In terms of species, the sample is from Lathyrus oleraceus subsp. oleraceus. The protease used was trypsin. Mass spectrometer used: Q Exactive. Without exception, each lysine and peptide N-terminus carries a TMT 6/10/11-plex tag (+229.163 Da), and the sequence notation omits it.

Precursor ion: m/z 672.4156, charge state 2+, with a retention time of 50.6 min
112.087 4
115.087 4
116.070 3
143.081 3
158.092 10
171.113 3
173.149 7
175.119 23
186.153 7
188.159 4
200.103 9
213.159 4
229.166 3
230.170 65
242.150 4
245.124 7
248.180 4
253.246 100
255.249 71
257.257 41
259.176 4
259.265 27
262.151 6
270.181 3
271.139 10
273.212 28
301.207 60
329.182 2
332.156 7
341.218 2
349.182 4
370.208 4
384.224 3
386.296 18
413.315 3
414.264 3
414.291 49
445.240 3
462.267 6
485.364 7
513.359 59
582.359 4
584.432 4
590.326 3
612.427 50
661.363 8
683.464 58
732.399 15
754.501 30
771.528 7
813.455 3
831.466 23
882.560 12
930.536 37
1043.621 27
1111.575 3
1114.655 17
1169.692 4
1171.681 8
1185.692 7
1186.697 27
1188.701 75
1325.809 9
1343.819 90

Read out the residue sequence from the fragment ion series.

A neutral mass of 1342.817 Da follows from the precursor at m/z 672.4156 with charge 2+.

y series, reading in from the C-terminus, initial value water plus a proton (19.018):
y1 175.119: +156.101 = R
y2 262.151: +87.032 = S
y3 349.182: +87.031 = S
y4 462.267: +113.085 = L/I
y5 590.326: +128.059 = Q
y6 661.363: +71.037 = A
y7 732.399: +71.036 = A
y8 831.466: +99.067 = V
y9 930.536: +99.070 = V
y10 1043.621: +113.085 = L/I
What remains between the final y ion and the whole peptide (MH+)? 300.20 = A with the terminal +229.16

b-ion series, N-terminus onward, starting at 1.007 (a proton):
b1 301.207: +300.200 = A with the terminal +229.16
b2 414.291: +113.084 = L/I
b3 513.359: +99.068 = V
b4 612.427: +99.068 = V
b5 683.464: +71.037 = A
b6 754.501: +71.037 = A
b7 882.560: +128.059 = Q

Assigned peptide AIVVAAQLSSR, theoretical mass 1342.814 Da. Note that the steps do not separate L from I.

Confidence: almost certain
Fragment ions: y1 = 175.119; y2 = 262.151; y3 = 349.182; y4 = 462.267; y5 = 590.326; y6 = 661.363; y7 = 732.399; y8 = 831.466; y9 = 930.536; y10 = 1043.621; b1 = 301.207; b2 = 414.291; b3 = 513.359; b4 = 612.427; b5 = 683.464; b6 = 754.501; b7 = 882.560; y1-NH3 = 158.092; y2-NH3 = 245.124; y3-NH3 = 332.156; y4-NH3 = 445.240; y8-H2O = 813.455; a1 = 273.212; a2 = 386.296; a3 = 485.364; a4 = 584.432; parent = 1343.819; internal AA-CO = 115.087; internal AA = 143.081; internal VA = 171.113; internal AQ = 200.103; internal IV = 213.159; internal QL = 242.150; internal VVA = 270.181; internal AAQ = 271.139; internal QLS = 329.182; internal VVAA = 341.218; internal VAAQ = 370.208; internal AAQL = 384.224; imm R-NH3 = 112.087; intact tag = 230.170